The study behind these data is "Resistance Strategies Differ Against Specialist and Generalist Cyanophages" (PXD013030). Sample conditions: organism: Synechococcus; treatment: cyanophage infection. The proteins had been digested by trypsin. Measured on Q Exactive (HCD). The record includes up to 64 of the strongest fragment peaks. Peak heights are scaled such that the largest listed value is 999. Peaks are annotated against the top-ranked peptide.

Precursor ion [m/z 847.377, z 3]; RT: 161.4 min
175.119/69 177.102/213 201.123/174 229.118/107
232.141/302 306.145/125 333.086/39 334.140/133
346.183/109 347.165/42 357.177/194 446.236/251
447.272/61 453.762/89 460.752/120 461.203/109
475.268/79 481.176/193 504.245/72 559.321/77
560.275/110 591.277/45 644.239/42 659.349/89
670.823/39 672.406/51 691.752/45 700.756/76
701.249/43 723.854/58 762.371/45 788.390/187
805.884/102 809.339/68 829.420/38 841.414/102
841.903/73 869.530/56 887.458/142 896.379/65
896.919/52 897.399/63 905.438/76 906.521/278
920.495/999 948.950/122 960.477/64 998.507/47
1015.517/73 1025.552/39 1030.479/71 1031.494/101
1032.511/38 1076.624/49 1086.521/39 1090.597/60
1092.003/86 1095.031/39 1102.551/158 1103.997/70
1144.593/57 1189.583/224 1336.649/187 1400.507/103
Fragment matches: 175.119 (y1), 177.102 (a1), 232.141 (y2), 306.145 (a2), 333.086 (int(C[Carbamidomethyl]GD)), 334.140 (b2), 347.165 (y3), 446.236 (y4), 453.762 (y8^2), 481.176 (b3), 559.321 (y5), 644.239 (b4), 672.406 (y6), 762.371 (y14^2), 805.884 (y15^2), 896.919 (y17-NH3^2), 905.438 (y17^2), 906.521 (y8), 948.950 (y18^2), 1030.479 (y19^2), 1076.624 (y10), 1103.997 (y20^2), 1400.507 (b12-CH4SO)
Putative IDs:
* [Carbamidomethyl]-FEM[Oxidation]YSQASC[Carbamidomethyl]GDDGLPHLIVDGR, 65%
* FE[Carbamidomethyl]M[Oxidation]YSQASC[Carbamidomethyl]GDDGLPHLIVDGR, 10%
Positional isomers that this scan does not fully resolve.